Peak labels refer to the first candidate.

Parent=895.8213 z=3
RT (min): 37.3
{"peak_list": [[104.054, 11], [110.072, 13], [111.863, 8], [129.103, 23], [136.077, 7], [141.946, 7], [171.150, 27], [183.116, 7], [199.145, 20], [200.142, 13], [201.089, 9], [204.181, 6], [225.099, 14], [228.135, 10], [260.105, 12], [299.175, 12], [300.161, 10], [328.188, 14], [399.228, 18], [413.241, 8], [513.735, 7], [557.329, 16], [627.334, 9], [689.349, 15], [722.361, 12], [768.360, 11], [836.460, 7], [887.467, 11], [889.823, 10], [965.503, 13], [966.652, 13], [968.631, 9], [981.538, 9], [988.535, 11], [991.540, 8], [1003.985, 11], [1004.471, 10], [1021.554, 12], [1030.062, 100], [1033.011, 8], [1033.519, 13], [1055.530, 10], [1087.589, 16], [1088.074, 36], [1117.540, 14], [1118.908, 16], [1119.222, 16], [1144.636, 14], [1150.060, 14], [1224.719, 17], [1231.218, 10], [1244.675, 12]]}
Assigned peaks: 557.329 [y5]; 1224.719 [y11]; 981.538 [y18^2+]; 1030.062 [y19^2+]; 1087.589 [y20^2+]; 199.145 [b2]; 328.188 [b3]; 399.228 [b4]; 627.334 [b6]; 991.540 [b19^2+]; 129.103 [y1-H2O]; 1021.554 [y19-NH3^2+]; 171.150 [a2]; 889.823 [precursor-H2O^3+]; 413.241 [internal VEAL]; 104.054 [imm. M]; 136.077 [imm. Y]
Call: VVEALDPGTMTYALPRPAVFPALEK
Probability: 90%
Mods: none | Elemental formula: C124H197N29O35S | Theoretical neutral mass: 2684.4248 Da | Precursor mass error: +6.4 ppm | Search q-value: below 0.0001 | Species: Acididesulfobacillus acetoxydans | Order taken from the database: G8-L14, P15-V19, P21-K25

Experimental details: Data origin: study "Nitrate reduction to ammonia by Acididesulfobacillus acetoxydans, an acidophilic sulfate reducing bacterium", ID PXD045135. The sample derives from Acididesulfobacillus acetoxydans. Digestion enzyme: trypsin. Data were collected with HCD fragmentation on Orbitrap Exploris 480.